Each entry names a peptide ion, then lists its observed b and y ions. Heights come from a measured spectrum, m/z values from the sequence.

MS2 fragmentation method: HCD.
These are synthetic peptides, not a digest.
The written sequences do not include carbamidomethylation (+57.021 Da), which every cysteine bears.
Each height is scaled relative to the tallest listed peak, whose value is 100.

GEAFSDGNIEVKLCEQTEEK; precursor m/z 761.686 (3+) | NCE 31
187.071 ... 100 = b2
939.931 ... 73 = b17++
939.941 ... 73 = y16++
258.108 ... 52 = b3
1013.475 ... 38 = y17++
838.912 ... 32 = y14++
896.425 ... 29 = y15++
1048.994 ... 23 = y18++
753.379 ... 22 = y12++
1036.462 ... 22 = y8
147.113 ... 20 = y1
1164.557 ... 19 = y9
923.378 ... 18 = y7
276.155 ... 16 = y2
1263.625 ... 15 = y10
1392.667 ... 14 = y11
696.837 ... 11 = y11++
632.316 ... 8 = y10++
506.246 ... 8 = y4
582.782 ... 7 = y9++
634.304 ... 7 = y5
763.347 ... 7 = y6
405.198 ... 5 = y3
810.401 ... 5 = y13++
1247.590 ... 4 = b12

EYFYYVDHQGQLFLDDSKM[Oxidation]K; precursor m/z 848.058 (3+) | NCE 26
970.465 ... 100 = y16++
1051.996 ... 93 = y17++
1125.530 ... 90 = y18++
839.399 ... 85 = y14++
293.113 ... 69 = b2
888.933 ... 48 = y15++
852.413 ... 42 = y7
999.482 ... 34 = y8
739.329 ... 33 = y6
781.885 ... 26 = y13++
440.182 ... 25 = b3
500.244 ... 20 = y8++
509.275 ... 12 = y4
1112.566 ... 11 = y9
426.710 ... 8 = y7++
649.326 ... 8 = y11++
294.148 ... 8 = y2
556.786 ... 7 = y9++
715.804 ... 7 = b11++
147.113 ... 7 = y1
603.245 ... 6 = b4

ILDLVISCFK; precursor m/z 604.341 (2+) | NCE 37
342.202 ... 100 = b3
541.244 ... 91 = y4
654.328 ... 80 = y5
981.507 ... 58 = y8
753.396 ... 47 = y6
454.212 ... 43 = y3
227.175 ... 41 = b2
294.181 ... 34 = y2
866.480 ... 23 = y7
1094.591 ... 15 = y9
147.113 ... 10 = y1
455.286 ... 6 = b4
554.355 ... 3 = b5

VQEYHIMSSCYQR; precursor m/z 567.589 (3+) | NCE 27
737.316 ... 100 = y11++
801.345 ... 85 = y12++
931.376 ... 63 = y7
800.336 ... 56 = y6
591.263 ... 36 = y9++
228.134 ... 30 = b2
1044.460 ... 26 = y8
672.795 ... 20 = y10++
713.304 ... 20 = y5
657.299 ... 18 = b5
626.271 ... 13 = y4
385.695 ... 11 = b6++
466.241 ... 11 = y3
175.119 ... 10 = y1
329.153 ... 9 = b5++
770.383 ... 8 = b6
1181.519 ... 5 = y9
357.177 ... 4 = b3
303.178 ... 3 = y2
313.639 ... 3 = y4++
520.240 ... 2 = b4
400.671 ... 2 = y6++
901.424 ... 2 = b7
988.456 ... 1 = b8

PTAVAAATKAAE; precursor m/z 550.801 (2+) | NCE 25
732.389 ... 100 = y8
369.213 ... 71 = b4
661.352 ... 61 = y7
270.145 ... 57 = b3
199.108 ... 48 = b2
902.494 ... 45 = y10
590.314 ... 40 = y6
440.250 ... 36 = b5
831.457 ... 29 = y9
477.274 ... 28 = b11++
441.756 ... 28 = b10++
511.287 ... 25 = b6
519.277 ... 25 = y5
148.060 ... 22 = y1
1003.542 ... 16 = y11
582.325 ... 15 = b7
219.098 ... 14 = y2
418.230 ... 13 = y4
953.541 ... 12 = b11
882.504 ... 10 = b10
683.372 ... 7 = b8
811.467 ... 5 = b9
290.135 ... 5 = y3
406.237 ... 3 = b9++
502.275 ... 2 = y11++
416.232 ... 2 = y9++
366.698 ... 1 = y8++

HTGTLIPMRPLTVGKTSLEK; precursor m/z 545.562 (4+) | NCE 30
778.945 ... 100 = y14++
510.267 ... 45 = b5
519.632 ... 22 = y14+++
577.319 ... 17 = y5
762.436 ... 15 = y7
659.869 ... 14 = b12++
239.114 ... 13 = b2
147.113 ... 12 = y1
623.351 ... 9 = b6
678.379 ... 8 = b19+++
835.487 ... 8 = y15++
709.403 ... 6 = b13++
476.271 ... 5 = y4
397.183 ... 5 = b4
381.721 ... 5 = y7++
737.914 ... 4 = b14++
730.419 ... 4 = y13++
705.414 ... 3 = y6
681.394 ... 3 = y19+++
861.504 ... 3 = y8
557.327 ... 3 = y15+++
852.485 ... 3 = b16++
892.029 ... 3 = y16++
276.155 ... 3 = y2
647.712 ... 3 = y18+++
801.961 ... 2 = b15++
389.239 ... 2 = y3
609.345 ... 2 = b11++
431.256 ... 2 = y8++
595.022 ... 2 = y16+++
504.276 ... 1 = b9++
473.271 ... 1 = b13+++

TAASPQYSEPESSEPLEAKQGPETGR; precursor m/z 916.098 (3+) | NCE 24
806.368 ... 100 = b8
1208.567 ... 66 = y22++
906.442 ... 41 = y17++
1014.479 ... 28 = y19++
1096.011 ... 21 = y20++
331.161 ... 17 = b4
641.841 ... 15 = y12++
173.092 ... 11 = b2
244.129 ... 10 = b3
970.963 ... 9 = y18++
1252.083 ... 8 = y23++
1287.601 ... 7 = y24++
1160.040 ... 6 = y21++
935.411 ... 6 = b9
1282.675 ... 5 = y12
719.336 ... 4 = b7
943.496 ... 4 = y9
472.251 ... 4 = y9++
793.394 ... 3 = y15++
556.273 ... 3 = b6
1161.506 ... 3 = b11
616.305 ... 3 = y6

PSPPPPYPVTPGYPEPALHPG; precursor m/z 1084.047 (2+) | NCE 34
310.151 ... 100 = y3
173.092 ... 82 = y2
894.951 ... 79 = y17++
992.004 ... 77 = y19++
1134.558 ... 66 = y11
591.325 ... 58 = y6
943.478 ... 57 = y18++
1431.727 ... 56 = y14
817.420 ... 44 = y8
185.092 ... 36 = b2
1788.896 ... 33 = y17
282.145 ... 31 = b3
379.198 ... 23 = b4
1691.843 ... 22 = y16
1235.605 ... 18 = y12
846.425 ... 14 = y16++
423.235 ... 11 = y4

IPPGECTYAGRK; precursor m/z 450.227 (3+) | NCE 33
569.769 ... 100 = y10++
431.272 ... 37 = y4
618.296 ... 23 = y11++
594.336 ... 21 = y5
1041.478 ... 15 = y9
360.235 ... 12 = y3
521.243 ... 12 = y9++
695.383 ... 11 = y6
855.414 ... 10 = y7
211.144 ... 8 = b2
984.457 ... 4 = y8
428.211 ... 4 = y7++
216.140 ... 3 = y4++
297.672 ... 3 = y5++
492.732 ... 3 = y8++
147.113 ... 3 = y1
1138.531 ... 2 = y10
348.195 ... 1 = y6++
494.261 ... 1 = b5
654.292 ... 1 = b6
755.339 ... 1 = b7
303.214 ... 1 = y2
365.218 ... 1 = b4

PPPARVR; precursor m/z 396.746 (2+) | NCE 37
348.219 ... 100 = y6++
598.378 ... 56 = y5
299.693 ... 45 = y5++
695.431 ... 26 = y6
175.119 ... 25 = y1
501.326 ... 6 = y4
274.187 ... 6 = y2
195.113 ... 3 = b2

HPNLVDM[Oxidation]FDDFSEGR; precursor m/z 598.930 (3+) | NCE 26
825.337 ... 100 = y7
710.310 ... 95 = y6
823.377 ... 83 = b7
448.215 ... 83 = y4
676.341 ... 67 = b6
595.283 ... 66 = y5
561.314 ... 55 = b5
972.406 ... 40 = y8
412.192 ... 35 = b7++
462.246 ... 27 = b4
361.183 ... 23 = y3
1200.499 ... 20 = b10
232.140 ... 19 = y2
235.119 ... 18 = b2
175.119 ... 13 = y1
298.145 ... 12 = y5++
486.707 ... 12 = y8++
338.674 ... 10 = b6++
560.224 ... 5 = y9++
600.753 ... 4 = b10++
281.161 ... 4 = b5++
349.162 ... 4 = b3
355.659 ... 3 = y6++